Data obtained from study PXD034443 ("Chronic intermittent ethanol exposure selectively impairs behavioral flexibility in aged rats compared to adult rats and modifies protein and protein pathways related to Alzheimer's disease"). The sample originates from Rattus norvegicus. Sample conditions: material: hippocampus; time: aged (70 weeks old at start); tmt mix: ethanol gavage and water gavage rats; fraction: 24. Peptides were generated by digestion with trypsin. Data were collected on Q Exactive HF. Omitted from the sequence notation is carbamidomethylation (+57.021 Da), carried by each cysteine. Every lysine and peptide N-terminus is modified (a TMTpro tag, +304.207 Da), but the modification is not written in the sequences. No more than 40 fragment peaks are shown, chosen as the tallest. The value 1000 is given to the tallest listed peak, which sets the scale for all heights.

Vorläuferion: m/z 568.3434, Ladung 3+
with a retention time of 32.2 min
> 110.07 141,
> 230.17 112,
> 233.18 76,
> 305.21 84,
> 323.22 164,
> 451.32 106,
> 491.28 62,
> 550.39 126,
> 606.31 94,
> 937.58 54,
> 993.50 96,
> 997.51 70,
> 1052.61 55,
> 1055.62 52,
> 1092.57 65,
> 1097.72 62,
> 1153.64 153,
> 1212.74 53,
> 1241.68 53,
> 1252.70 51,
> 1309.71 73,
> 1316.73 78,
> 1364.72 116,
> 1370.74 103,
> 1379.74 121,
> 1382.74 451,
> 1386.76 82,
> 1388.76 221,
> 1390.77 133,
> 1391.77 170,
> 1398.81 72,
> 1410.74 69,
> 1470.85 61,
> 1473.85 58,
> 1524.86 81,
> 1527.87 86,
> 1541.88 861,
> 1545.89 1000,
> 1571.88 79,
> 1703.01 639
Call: ADDKDVK (high, 90%)
Molecular formula: C56[13C]21H130N12[15N]6O23 | Bonds covered: 4 of 6 | Residues whose order the peaks leave open: A1-D2, K4-D5
Assignments: 451.32 y1, 550.39 y2, 1097.72 y4, 1212.74 y5, 491.28 b2, 606.31 b3, 1153.64 b5, 1252.70 b6, 1703.01 parent, 305.21 whole tag